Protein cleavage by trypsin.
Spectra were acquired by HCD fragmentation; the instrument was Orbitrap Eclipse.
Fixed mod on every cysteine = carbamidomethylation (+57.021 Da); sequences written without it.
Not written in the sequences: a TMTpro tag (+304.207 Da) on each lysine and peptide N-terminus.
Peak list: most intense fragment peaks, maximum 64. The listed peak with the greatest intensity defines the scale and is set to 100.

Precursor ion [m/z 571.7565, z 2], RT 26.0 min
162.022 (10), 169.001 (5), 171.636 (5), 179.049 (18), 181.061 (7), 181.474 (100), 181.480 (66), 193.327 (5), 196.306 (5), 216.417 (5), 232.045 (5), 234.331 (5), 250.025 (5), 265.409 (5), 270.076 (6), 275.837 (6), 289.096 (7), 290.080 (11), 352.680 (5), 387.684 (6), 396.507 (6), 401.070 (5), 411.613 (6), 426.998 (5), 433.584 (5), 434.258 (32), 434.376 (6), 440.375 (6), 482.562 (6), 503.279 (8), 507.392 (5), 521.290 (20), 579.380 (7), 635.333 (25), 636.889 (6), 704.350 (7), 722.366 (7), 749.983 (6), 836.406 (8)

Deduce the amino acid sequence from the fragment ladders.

For precursor m/z 571.7565 and charge 2+: neutral mass 1141.498 Da.

Series: b; read from: N-terminus; start: a proton (1.007):
b1 434.258: +433.251 = E with the terminal +304.21
b2 521.290: +87.032 = S
b3 635.333: +114.043 = N
b4 722.366: +87.033 = S
b5 836.406: +114.040 = N
Spacing between the final b ion and MH+ minus water: 288.09 = a gap that fits C(+57.02) + Q (order open)

Combined: ESNSN(288.09 Da). These steps give only the mass of each gap.

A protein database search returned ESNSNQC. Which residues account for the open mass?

- QC(+57.02): calculated 288.089, observed 288.09
Peptide mass: 1141.499 Da (calculated).

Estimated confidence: very strong
Assigned peaks: y1 = 179.049 | y2-H2O = 289.096 | y2-NH3 = 290.080 | b1 = 434.258 | b2-H2O = 503.279 | b2 = 521.290 | b3 = 635.333 | b4-H2O = 704.350 | b4 = 722.366 | b5 = 836.406